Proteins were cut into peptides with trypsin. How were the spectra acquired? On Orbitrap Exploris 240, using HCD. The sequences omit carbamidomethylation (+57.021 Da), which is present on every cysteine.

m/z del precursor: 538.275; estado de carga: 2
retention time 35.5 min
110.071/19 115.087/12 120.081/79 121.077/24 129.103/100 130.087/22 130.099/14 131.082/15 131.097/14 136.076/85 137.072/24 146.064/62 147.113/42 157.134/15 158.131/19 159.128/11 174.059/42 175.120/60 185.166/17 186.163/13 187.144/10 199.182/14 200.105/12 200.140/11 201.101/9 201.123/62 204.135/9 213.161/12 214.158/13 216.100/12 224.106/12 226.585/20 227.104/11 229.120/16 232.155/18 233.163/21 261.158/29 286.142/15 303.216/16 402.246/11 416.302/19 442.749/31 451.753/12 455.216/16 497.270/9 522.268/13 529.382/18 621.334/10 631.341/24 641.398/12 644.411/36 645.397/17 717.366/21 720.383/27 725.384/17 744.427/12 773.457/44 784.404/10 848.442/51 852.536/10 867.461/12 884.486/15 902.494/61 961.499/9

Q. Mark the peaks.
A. y1 +R (175.120), y2 +K (303.216), y3 +I (416.302), y4 +L (529.382), y5 +D (644.411), y6 +E (773.457), y7 +E (902.494), y7++ (451.753), b1 +(ac)-M (174.059), y7-H2O (884.486), y7-H2O++ (442.749), a1 (146.064)

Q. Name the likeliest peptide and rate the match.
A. (ac)-MEEDLIKR - 99%
Likely interfering peptide: DLGAGNFGVAR (2+, m/z 538.78): b2 (229.120), b3 (286.142), y4 (402.246), y7 (720.383), y9 (848.442)